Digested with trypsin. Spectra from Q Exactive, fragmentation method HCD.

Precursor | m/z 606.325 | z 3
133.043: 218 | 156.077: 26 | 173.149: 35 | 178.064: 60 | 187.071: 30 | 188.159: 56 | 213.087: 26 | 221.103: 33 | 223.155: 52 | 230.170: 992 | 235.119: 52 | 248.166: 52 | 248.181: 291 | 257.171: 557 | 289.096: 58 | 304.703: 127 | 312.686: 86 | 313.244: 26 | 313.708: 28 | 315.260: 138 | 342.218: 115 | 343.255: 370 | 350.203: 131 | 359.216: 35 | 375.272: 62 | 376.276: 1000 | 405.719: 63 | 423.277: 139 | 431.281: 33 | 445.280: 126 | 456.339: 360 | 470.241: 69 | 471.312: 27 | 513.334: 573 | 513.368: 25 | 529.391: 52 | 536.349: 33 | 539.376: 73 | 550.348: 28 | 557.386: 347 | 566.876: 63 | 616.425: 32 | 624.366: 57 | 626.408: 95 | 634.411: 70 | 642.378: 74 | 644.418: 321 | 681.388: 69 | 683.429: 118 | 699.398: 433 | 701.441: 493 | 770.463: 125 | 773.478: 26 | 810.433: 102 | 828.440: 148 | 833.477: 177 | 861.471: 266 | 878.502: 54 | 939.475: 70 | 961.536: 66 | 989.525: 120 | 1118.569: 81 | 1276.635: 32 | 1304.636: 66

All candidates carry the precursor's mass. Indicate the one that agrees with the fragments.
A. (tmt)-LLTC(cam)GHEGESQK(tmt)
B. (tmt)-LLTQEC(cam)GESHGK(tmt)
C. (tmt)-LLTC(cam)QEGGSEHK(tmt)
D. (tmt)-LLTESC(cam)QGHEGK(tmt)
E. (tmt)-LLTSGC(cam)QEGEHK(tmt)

E fits best. b and y ions matched in the spectrum: 4 for A, 4 for B, 8 for C, 7 for D and 16 for E.

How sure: 99%
Ion assignments:
m/z 376.276: y1
m/z 513.334: y2
m/z 257.171: y2++
m/z 642.378: y3
m/z 699.398: y4
m/z 350.203: y4++
m/z 828.440: y5
m/z 343.255: b1
m/z 456.339: b2
m/z 557.386: b3
m/z 644.418: b4
m/z 701.441: b5
m/z 861.471: b6
m/z 989.525: b7
m/z 1118.569: b8
m/z 1304.636: b10
m/z 624.366: y3-H2O
m/z 312.686: y3-H2O++
m/z 681.388: y4-H2O
m/z 810.433: y5-H2O
m/z 405.719: y5-H2O++
m/z 939.475: y6-NH3
m/z 470.241: y6-NH3++
m/z 539.376: b3-H2O
m/z 626.408: b4-H2O
m/z 683.429: b5-H2O
m/z 315.260: a1
m/z 529.391: a3
m/z 616.425: a4
m/z 833.477: a6
m/z 961.536: a7
m/z 1276.635: a10
m/z 187.071: int EG
m/z 289.096: int C(cam)Q
m/z 133.043: C(cam) immonium
m/z 230.170: tag ion